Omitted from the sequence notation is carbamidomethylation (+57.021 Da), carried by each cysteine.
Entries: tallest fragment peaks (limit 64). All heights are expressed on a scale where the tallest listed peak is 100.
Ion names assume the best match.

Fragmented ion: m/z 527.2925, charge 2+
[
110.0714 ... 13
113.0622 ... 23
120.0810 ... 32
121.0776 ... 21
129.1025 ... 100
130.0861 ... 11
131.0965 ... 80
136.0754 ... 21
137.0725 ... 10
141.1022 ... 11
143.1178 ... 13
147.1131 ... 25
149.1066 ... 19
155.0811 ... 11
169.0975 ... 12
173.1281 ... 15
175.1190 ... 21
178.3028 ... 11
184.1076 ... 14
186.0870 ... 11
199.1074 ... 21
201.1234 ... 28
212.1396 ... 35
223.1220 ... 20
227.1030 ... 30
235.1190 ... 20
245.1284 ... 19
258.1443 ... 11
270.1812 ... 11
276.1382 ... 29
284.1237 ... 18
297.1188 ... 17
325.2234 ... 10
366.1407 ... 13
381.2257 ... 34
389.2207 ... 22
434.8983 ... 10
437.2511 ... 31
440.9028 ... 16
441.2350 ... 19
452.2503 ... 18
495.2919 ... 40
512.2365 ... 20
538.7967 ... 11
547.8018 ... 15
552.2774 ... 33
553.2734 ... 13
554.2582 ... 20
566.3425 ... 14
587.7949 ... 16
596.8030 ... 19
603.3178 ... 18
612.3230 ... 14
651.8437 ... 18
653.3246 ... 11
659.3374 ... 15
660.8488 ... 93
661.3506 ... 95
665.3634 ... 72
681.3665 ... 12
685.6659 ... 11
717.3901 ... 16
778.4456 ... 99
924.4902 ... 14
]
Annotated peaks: 175.12 (y1 +R), 437.25 (y3 +VY), 552.28 (y4 +D), 665.36 (y5 +L), 778.45 (y6 +L), 276.14 (b2 +M[Oxidation]K), 389.22 (b3 +L), 212.14 (b2-64), 325.22 (b3-64), 495.29 (precursor-64(2+)), 136.08 (Y immonium), 553.27 (y4 iso1)
Candidates, best first:
1. M[Oxidation]KLLDVYR (0.99)
Molecular formula: C47H80N12O13S
Monoisotopic mass: 1052.5689 Da
Precursor mass error: +1.5 ppm
Bond coverage: 5 of 7
Protein: Protein ESSENTIAL FOR POTEXVIRUS ACCUMULATION 1 (EXA1, Q9FMM3)
Protein's organism: Arabidopsis thaliana

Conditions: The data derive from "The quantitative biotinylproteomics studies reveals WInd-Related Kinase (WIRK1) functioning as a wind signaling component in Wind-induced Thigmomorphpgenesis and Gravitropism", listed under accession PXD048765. This sample is of Arabidopsis thaliana origin. The sample: material: aerial parts; treatment: wind 4 m/s for 5 min; genotype: MKK2-TurboID transgenic. These spectra were measured on Orbitrap Fusion Lumos.